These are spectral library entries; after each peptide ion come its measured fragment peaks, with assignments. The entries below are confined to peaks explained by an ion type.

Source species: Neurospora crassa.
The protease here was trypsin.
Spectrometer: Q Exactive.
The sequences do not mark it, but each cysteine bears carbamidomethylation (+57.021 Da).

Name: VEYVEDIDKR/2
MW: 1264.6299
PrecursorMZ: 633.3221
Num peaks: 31
102.056 6 immonium E
112.087 1 immonium R-NH3
136.076 52 immonium Y
158.093 2 y1-NH3+
175.119 34 y1+
201.124 58 a2+
229.119 77 b2+
235.144 35 int. YV-CO
244.131 3 int. DK
263.139 9 int. YV
265.118 9 int. EY-CO
286.188 4 y2-NH3+
293.112 5 int. EY
303.214 100 y2+
344.143 2 int. VED
374.173 3 b3-H2O+
388.198 1 y6++
392.182 18 b3+
418.240 5 y3+
437.734 4 y7++
519.266 5 y8++
531.326 18 y4+
574.781 4 y9-H2O++
629.324 2 y5-NH3+
646.352 23 y5+
757.382 6 y6-H2O+
758.376 2 y6-NH3+
775.395 56 y6+
874.462 32 y7+
1037.528 38 y8+
1166.557 5 y9+
Probability: 99%

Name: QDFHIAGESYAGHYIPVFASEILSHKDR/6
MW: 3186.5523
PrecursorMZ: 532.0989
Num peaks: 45
101.071 4 a1+
102.056 7 immonium E
110.072 31 immonium H
120.081 100 immonium F
136.076 27 immonium Y
169.134 5 int. PV-CO
173.129 5 int. LS-CO
175.119 20 y1+
189.088 5 int. ES-CO
191.118 6 int. FA-CO
197.129 4 int. PV
201.124 5 int. LS
217.082 10 int. ES
219.113 4 int. FA
278.154 4 y4++
290.145 4 y2+
321.671 4 y5++
330.166 5 int. SEI
378.212 4 y6++
418.241 5 y3+
434.754 8 y7++
471.879 4 b13+++
490.273 3 y8-H2O++
499.278 4 y8++
510.210 3 b4-H2O+
511.192 6 b4-NH3+
526.229 4 b14+++
542.792 16 y9++
555.300 9 y4+
578.311 9 y10++
624.276 5 b5-NH3+
642.333 27 y5+
651.846 4 y11++
698.309 5 b13-H2O++
698.802 11 b13-NH3++
707.307 10 b13++
755.416 22 y6+
779.839 4 b14-H2O++
780.336 9 b14-NH3++
788.845 10 b14++
836.874 6 b15-NH3++
845.388 6 b15++
845.891 7 b15++ isotope
868.503 6 y7+
1259.534 4 b12-NH3+
Probability: 99%

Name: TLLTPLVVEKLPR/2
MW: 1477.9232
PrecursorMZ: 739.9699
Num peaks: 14
175.120 25 y1+
187.145 82 a2+
197.129 7 b2-H2O+
215.139 100 b2+
272.175 18 y2+
310.213 20 b3-H2O+
328.223 7 b3+
513.353 12 y4+
525.834 18 y9++
642.391 7 y5+
840.532 22 y7+
1050.671 84 y9+
1151.714 7 y10+
1264.788 7 y11+
Probability: 99%